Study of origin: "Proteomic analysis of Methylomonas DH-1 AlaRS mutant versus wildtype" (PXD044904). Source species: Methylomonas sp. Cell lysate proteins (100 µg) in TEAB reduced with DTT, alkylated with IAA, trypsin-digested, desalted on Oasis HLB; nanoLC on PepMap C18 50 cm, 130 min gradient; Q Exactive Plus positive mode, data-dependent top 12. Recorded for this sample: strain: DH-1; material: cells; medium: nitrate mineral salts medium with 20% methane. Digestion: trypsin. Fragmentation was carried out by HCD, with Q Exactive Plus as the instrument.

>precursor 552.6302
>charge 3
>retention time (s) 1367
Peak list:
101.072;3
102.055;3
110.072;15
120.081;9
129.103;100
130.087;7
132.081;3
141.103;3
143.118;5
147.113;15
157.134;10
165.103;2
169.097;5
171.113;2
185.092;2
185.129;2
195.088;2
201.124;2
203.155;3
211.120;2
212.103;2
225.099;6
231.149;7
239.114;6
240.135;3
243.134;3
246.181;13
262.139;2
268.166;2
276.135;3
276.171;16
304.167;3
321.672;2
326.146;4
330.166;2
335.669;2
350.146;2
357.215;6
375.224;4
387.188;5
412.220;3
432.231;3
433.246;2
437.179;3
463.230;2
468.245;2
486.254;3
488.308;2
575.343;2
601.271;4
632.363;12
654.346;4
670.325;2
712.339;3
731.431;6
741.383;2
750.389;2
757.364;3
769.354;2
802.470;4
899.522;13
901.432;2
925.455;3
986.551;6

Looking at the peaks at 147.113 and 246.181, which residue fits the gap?
The spacing of 99.068 matches valine (V), whose residue mass is 99.068.

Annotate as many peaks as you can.
y1: 147.113
y2: 246.181
y3: 375.224
y4: 488.308
y5: 575.343
y6: 632.363
y7: 731.431
y8: 802.470
y9: 899.522
y10: 986.551
y14++: 750.389
b2: 304.167
b5: 670.325
b5++: 335.669
b6: 757.364
b8: 925.455
b8++: 463.230
y1-NH3: 130.087
y3-H2O: 357.215
a1: 129.103
a2: 276.171
int(PA-CO): 141.103
int(AV-CO): 143.118
int(PA): 169.097
int(AV): 171.113
int(SP): 185.092
int(SI): 201.124
int(TH-CO): 211.120
int(HS): 225.099
int(TH): 239.114
int(IE): 243.134
int(PAV): 268.166
int(FQ): 276.135
int(THS): 326.146
int(SIE): 330.166
int(GSIE): 387.188
int(PAVGS): 412.220
Q immonium: 101.072
E immonium: 102.055
H immonium: 110.072
F immonium: 120.081

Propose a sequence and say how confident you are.
#1 (cam)-VFQTHSPAVGSIEVK (probable)

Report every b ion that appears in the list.
b2, b5, b6 and b8.

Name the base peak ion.
m/z: 129.103 | Ion: a1 | Description: the first residue (V), charge 1+, minus CO